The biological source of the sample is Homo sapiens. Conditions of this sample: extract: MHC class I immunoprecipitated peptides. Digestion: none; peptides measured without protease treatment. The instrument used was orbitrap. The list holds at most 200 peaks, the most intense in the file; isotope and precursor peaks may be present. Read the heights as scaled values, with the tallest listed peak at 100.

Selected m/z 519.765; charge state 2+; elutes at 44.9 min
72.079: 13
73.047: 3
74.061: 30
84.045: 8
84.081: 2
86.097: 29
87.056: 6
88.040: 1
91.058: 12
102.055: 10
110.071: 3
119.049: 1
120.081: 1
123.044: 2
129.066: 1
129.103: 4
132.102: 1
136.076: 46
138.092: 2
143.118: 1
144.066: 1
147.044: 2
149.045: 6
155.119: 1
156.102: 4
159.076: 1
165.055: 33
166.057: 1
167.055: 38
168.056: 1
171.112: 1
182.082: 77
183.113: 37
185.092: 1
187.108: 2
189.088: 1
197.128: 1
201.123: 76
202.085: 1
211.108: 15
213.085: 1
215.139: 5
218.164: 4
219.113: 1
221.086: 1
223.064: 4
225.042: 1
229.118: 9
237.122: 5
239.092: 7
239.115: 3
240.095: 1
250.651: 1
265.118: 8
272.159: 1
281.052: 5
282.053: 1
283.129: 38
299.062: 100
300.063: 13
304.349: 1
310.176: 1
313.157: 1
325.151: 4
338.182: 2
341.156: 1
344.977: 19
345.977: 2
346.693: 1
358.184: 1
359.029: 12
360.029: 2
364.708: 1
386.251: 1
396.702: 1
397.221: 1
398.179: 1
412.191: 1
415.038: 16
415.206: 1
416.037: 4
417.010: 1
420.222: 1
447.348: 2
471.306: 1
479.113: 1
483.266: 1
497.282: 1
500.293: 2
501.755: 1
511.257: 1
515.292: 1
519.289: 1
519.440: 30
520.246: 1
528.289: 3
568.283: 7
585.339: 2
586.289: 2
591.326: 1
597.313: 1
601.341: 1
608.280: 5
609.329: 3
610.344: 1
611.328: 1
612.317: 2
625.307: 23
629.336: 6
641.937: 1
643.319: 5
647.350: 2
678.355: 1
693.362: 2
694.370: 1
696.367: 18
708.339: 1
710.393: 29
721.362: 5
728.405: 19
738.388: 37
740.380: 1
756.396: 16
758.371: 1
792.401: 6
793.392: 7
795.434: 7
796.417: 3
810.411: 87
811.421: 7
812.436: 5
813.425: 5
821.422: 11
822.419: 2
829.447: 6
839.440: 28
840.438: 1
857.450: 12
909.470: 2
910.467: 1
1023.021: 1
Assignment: EVNSRGLTY
Reliability: 99%
Could also be: none in contention
Mods: none
Explained intensity: 56%
Backbone bonds with an ion: 8 of 8
Source protein: Sodium/potassium/calcium exchanger 5 (SLC24A5, Q71RS6)
Protein positions: 432-440
Protein's organism: Homo sapiens
Observed mass: 1037.515 Da
Order not fixed by the main ion series: none
Peak identities:
182.08 → y1
283.13 → y2
609.33 → y5
696.37 → y6
810.41 → y7
909.47 → y8
229.12 → b2
586.29 → b5
643.32 → b6
756.40 → b7
857.45 → b8
265.12 → y2-H2O
591.33 → y5-H2O
678.36 → y6-H2O
792.40 → y7-H2O
793.39 → y7-NH3
396.70 → y7-H2O^2
211.11 → b2-H2O
325.15 → b3-H2O
412.19 → b4-H2O
568.28 → b5-H2O
625.31 → b6-H2O
313.16 → b6-H2O^2
738.39 → b7-H2O
839.44 → b8-H2O
420.22 → b8-H2O^2
102.06 → a1
201.12 → a2
728.41 → a7
511.26 → p-NH3^2
143.12 → GL-CO internal
171.11 → GL internal
197.13 → LT-H2O internal
215.14 → LT internal
272.16 → GLT internal
358.18 → NSR internal
415.21 → NSRG internal
72.08 → V immonium
74.06 → T immonium
84.05 → E-H2O immonium
86.10 → L/I immonium
87.06 → N immonium
136.08 → Y immonium
811.42 → y7 M+1
840.44 → b8-H2O M+1
910.47 → y8 M+1